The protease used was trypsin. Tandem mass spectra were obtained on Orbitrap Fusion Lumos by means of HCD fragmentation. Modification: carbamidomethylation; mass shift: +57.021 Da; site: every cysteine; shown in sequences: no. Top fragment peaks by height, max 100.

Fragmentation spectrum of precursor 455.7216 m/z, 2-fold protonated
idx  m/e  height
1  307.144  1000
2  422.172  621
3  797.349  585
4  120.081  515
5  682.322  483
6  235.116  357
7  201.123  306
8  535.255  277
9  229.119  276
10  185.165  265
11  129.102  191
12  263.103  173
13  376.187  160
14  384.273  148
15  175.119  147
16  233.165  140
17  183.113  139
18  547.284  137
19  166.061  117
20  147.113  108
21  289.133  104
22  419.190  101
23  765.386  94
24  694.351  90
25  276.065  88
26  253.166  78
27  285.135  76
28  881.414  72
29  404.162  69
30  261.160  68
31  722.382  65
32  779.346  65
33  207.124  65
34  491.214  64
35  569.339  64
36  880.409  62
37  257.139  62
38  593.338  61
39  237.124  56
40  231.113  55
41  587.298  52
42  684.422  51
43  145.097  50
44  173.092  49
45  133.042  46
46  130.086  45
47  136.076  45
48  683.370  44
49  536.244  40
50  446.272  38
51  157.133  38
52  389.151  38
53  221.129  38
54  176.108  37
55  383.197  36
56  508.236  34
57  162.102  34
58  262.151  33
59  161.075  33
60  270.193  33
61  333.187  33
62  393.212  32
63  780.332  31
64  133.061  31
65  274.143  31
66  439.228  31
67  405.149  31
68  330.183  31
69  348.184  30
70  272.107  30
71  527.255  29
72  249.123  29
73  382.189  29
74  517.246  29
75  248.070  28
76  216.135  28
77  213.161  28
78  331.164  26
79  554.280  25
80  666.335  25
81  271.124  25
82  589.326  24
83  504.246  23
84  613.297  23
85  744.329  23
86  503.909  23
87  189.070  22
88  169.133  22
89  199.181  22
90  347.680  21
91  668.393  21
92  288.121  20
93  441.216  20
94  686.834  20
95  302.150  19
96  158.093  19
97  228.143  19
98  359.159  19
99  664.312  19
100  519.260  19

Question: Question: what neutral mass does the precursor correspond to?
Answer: The value is 909.429 Da, the product of (m/z − 1.00728) and 2.

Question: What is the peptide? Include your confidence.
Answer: IDFIDCK
Reliability: almost certain
Other possibilities: none close

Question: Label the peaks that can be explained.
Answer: y2 (307.144), y3 (422.172), y6 (797.349), immonium F (120.081), y5 (682.322), a2 (201.123), y4 (535.255), b2 (229.119), y1-H2O (129.102), DF internal (263.103), b3 (376.187), FI-CO internal (233.165), y1 (147.113), y2-H2O (289.133), DC internal (276.065), y3-H2O (404.162), FI internal (261.160), y6-H2O (779.346), DFID internal (491.214), immonium C(cam) (133.042), y1-NH3 (130.086), IDC internal (389.151), y3-NH3 (405.149), y4-H2O (517.246), DC-CO internal (248.070), y5-H2O (664.312)

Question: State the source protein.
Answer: Bile salt export pump (Abcb11, Q9QY30), residues 1078 to 1084.